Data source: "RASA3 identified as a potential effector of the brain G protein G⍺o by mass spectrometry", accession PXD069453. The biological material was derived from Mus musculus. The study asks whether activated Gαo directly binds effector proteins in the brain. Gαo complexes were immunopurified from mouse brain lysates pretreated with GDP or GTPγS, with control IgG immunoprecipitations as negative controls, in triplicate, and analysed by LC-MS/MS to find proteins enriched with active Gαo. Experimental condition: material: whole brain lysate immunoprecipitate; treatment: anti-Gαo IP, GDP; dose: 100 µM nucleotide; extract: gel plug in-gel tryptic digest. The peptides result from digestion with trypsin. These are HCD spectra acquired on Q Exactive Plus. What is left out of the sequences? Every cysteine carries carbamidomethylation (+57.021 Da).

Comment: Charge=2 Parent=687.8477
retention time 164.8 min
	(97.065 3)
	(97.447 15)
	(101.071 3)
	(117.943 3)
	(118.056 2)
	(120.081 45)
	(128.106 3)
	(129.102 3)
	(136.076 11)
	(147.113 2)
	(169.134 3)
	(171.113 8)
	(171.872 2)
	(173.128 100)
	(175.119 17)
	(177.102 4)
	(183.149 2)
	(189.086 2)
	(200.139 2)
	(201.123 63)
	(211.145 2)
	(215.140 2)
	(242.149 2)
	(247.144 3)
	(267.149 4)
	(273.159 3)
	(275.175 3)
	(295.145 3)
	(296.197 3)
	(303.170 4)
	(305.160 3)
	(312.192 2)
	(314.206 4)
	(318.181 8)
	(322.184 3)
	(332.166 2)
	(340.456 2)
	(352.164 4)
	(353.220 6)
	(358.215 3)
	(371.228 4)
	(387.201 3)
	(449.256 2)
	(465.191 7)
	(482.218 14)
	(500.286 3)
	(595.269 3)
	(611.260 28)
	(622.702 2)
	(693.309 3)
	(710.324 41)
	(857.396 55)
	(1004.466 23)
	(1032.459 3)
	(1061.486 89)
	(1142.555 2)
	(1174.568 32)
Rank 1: SIIGFFVECFR (confident)
Explained intensity: 85% | Bonds covered: 9 of 10 | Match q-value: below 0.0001 | Measured neutral mass: 1373.681 Da | Order not shown by the fragments: S1-I2
Ion assignments: imm F at 120.081, internal IG at 171.113, a2+ at 173.128, y1+ at 175.119, b2+ at 201.123, internal FV at 247.144, internal FF-CO at 267.149, internal FF at 295.145, b3-H2O+ at 296.197, y2-NH3+ at 305.160, b3+ at 314.206, internal IGF at 318.181, y2+ at 322.184, internal GFF at 352.164, b4-H2O+ at 353.220, b4+ at 371.228, y3-NH3+ at 465.191, y3+ at 482.218, b5-H2O+ at 500.286, y4+ at 611.260, y5+ at 710.324, y6+ at 857.396, y7+ at 1004.466, y8+ at 1061.486, y9+ at 1174.568